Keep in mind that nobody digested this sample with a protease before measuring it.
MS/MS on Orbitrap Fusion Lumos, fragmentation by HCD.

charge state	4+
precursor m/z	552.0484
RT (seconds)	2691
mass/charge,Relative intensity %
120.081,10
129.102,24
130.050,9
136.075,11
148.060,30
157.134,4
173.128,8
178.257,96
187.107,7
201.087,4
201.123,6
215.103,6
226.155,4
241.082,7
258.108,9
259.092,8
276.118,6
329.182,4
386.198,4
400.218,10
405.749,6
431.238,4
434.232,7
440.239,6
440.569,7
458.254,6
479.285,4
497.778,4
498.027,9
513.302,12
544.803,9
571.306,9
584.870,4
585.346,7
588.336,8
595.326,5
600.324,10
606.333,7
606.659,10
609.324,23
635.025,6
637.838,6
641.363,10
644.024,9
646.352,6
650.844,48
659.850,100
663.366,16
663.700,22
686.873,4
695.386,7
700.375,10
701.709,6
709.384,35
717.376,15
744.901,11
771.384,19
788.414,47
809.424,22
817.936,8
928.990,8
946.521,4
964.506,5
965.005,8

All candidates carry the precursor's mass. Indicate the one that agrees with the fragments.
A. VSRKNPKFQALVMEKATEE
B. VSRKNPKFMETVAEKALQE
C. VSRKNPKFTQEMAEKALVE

Final answer: B, VSRKNPKFMETVAEKALQE. b and y ions with a match: 5 for A, 18 for B and 5 for C.

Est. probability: 99%
Assignments:
659.850,b11(2+)
650.844,b11-H2O(2+)
788.414,y7
709.384,b12(2+)
148.060,y1
609.324,b10(2+)
809.424,b14(2+)
771.384,y7-NH3
717.376,y6
744.901,b13(2+)
600.324,b10-H2O(2+)
120.081,imm F
400.218,int. AEKA
700.375,b12-H2O(2+)
544.803,b9(2+)
571.306,y5-NH3
644.024,b17(3+)
130.050,y1-H2O
258.108,y2-H2O
259.092,y2-NH3
173.128,int. TV-CO
588.336,y5
606.333,b16(3+)
440.569,b11(3+) isotope
187.107,b2
585.346,b5
405.749,b7(2+)
440.239,b11(3+)
201.123,int. TV
276.118,y2
226.155,int. PK
201.087,int. AE
329.182,int. AEK
479.285,b8(2+)
386.198,y7-NH3(2+)